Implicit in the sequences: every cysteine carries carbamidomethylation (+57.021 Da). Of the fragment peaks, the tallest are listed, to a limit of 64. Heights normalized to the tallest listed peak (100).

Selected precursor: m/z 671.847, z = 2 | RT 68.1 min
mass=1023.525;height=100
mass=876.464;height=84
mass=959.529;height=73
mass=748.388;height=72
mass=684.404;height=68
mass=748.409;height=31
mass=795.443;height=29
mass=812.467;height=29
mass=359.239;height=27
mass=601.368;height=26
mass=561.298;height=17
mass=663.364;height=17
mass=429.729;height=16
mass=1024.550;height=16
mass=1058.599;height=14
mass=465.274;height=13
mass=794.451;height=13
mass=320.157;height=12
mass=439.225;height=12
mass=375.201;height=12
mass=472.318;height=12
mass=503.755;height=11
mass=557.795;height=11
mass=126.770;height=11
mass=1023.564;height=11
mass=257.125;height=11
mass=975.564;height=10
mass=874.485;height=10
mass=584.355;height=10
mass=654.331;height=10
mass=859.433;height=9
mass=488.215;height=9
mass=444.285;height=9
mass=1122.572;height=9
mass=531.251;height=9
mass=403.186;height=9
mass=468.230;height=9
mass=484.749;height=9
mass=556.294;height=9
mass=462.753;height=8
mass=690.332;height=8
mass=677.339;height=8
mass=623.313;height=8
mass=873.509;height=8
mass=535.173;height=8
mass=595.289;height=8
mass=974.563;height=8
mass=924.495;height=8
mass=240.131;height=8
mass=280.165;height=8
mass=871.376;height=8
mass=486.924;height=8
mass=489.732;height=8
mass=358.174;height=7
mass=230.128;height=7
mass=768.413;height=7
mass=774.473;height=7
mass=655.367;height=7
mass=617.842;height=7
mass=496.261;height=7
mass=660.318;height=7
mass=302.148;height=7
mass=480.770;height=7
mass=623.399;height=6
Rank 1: GYVFQM[Oxidation]EIIAR, 0.99
Modifications: oxidation on M6; Formula: C61H95N15O17S; Monoisotopic mass: 1341.6751 Da; Backbone bonds with an ion: 6 of 10; From protein: Dolichol-phosphate mannosyltransferase (dpm1, O14466); Protein positions: 183-193; Species: Schizosaccharomyces pombe; Neutral mass: 1341.679 Da; Order not fixed by the main ion series: G1-V3, I9-R11
What each peak is:
| m/z | ion |
|---|---|
| 359.239 | y3 |
| 472.318 | y4 |
| 601.368 | y5 |
| 748.409 | y6 |
| 876.464 | y7 |
| 1023.525 | y8 |
| 320.157 | b3 |
| 595.289 | b5 |
| 871.376 | b7 |
| 684.404 | y6-CH4SO |
| 812.467 | y7-CH4SO |
| 859.433 | y7-NH3 |
| 429.729 | y7-H2O^2 |
| 959.529 | y8-CH4SO |
| 503.755 | y8-NH3^2 |
| 1058.599 | y9-CH4SO |
| 302.148 | b3-H2O |
| 375.201 | int. VFQ |

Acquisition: Origin (species): Schizosaccharomyces pombe 927. Protease: trypsin. Which instrument? timsTOF Pro.